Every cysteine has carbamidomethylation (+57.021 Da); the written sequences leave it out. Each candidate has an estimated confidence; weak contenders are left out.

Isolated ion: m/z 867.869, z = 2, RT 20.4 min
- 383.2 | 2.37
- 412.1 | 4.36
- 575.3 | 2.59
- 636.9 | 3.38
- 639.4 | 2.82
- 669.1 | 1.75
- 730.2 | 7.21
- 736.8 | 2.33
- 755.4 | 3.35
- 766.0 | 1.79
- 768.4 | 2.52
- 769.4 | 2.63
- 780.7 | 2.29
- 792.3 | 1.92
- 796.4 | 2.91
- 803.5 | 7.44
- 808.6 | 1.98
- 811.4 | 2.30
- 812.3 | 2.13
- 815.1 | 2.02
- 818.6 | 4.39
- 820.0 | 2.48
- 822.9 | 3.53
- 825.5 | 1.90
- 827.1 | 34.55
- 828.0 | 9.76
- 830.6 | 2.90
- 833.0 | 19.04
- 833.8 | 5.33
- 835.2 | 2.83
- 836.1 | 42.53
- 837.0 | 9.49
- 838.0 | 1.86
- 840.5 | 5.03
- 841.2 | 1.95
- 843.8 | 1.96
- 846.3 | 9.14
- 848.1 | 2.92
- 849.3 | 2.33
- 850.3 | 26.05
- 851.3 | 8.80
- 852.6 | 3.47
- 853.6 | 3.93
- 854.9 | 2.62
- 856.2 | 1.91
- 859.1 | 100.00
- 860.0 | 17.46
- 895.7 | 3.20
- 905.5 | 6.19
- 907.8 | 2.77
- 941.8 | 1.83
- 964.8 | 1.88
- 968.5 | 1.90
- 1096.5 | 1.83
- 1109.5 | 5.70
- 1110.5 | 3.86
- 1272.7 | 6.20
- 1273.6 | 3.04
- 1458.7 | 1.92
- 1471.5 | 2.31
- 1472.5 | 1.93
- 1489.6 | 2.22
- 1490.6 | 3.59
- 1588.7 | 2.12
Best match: EM[Oxidation]GEYGFHEYTEVK - very strong, 99%
Modifications: oxidation on M2
Formula: C77H107N17O27S
Calculated mass: 1733.7243 Da
Explained intensity: 36%
Protein: Aldehyde dehydrogenase 1A1 (ALDH1A1, P15437)
Position in protein: 477-490
Fragment annotation: 636.9 -> y10^2, 639.4 -> y5, 730.2 -> y12^2, 768.4 -> y6, 803.5 -> y13^2, 859.1 -> precursor-H2O^2, 905.5 -> y7, 1096.5 -> b9, 1109.5 -> y9, 1110.5 -> y9 iso1, 1272.7 -> y10, 1273.6 -> y10 iso1, 1471.5 -> b12-H2O, 1472.5 -> b12-H2O iso1, 1489.6 -> b12

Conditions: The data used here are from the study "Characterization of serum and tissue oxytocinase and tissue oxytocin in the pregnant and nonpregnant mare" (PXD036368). Organism(s): Equus caballus. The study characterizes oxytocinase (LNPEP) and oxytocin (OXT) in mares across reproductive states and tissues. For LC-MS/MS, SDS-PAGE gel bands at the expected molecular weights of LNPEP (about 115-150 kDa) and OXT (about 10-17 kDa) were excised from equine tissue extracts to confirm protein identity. Proteins were subjected to digestion with trypsin. These spectra were measured on Orbitrap Fusion. The fragment scans are low resolution (about ±0.5 m/z).